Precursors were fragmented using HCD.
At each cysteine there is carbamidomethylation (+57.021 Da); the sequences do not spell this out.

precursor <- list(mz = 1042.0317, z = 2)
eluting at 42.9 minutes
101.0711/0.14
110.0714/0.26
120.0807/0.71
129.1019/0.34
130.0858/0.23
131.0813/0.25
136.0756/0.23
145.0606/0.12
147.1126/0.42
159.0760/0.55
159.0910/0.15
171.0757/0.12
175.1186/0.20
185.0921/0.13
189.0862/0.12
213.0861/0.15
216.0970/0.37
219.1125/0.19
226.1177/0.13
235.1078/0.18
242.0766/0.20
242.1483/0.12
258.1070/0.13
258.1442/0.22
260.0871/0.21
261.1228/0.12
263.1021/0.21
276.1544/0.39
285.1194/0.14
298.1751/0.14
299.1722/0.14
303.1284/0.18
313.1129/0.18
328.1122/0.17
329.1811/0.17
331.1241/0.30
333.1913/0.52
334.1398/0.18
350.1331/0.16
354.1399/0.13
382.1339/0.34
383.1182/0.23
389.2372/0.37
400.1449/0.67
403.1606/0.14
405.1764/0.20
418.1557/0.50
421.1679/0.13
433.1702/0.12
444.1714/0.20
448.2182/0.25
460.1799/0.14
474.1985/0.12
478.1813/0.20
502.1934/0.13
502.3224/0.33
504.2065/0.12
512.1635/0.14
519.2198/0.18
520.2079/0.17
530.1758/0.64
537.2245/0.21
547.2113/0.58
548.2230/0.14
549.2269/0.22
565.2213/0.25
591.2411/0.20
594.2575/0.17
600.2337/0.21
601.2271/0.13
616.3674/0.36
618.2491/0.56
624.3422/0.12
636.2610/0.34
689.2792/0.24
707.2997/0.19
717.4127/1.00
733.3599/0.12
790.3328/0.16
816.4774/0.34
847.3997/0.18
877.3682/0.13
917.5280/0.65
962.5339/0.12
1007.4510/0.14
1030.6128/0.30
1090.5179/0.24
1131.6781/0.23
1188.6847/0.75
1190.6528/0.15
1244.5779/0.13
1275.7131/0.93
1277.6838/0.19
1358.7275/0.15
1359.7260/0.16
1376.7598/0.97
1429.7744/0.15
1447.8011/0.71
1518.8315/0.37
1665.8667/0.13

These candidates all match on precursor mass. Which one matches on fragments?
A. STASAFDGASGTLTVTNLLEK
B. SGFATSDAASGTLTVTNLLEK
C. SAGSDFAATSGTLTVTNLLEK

Final answer: C, SAGSDFAATSGTLTVTNLLEK.

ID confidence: 99%
Peak assignments: y1 at 147.1126; y2 at 276.1544; y3 at 389.2372; y4 at 502.3224; y5 at 616.3674; y6 at 717.4127; y7 at 816.4774; y8 at 917.5280; y9 at 1030.6128; y11 at 1188.6847; y12 at 1275.7131; y13 at 1376.7598; y14 at 1447.8011; y15 at 1518.8315; b2 at 159.0760; b3 at 216.0970; b4 at 303.1284; b5 at 418.1557; b6 at 565.2213; b7 at 636.2610; b8 at 707.2997; y1-H2O at 129.1019; y1-NH3 at 130.0858; y2-H2O at 258.1442; y13-NH3 at 1359.7260; y14-H2O at 1429.7744; b4-H2O at 285.1194; b5-H2O at 400.1449; b6-H2O at 547.2113; b7-H2O at 618.2491; b9-H2O at 790.3328; b10-H2O at 877.3682; a2 at 131.0813; int. GS at 145.0606; int. TS-H2O at 171.0757; int. TS at 189.0862; int. FA at 219.1125; int. DF-CO at 235.1078; int. GSD-H2O at 242.0766; int. GSD at 260.0871; int. DF at 263.1021; int. TNL at 329.1811; int. AGSD at 331.1241; int. DFA at 334.1398; int. SDF at 350.1331; int. DFAA at 405.1764; int. SDFA at 421.1679; imm. F at 120.0807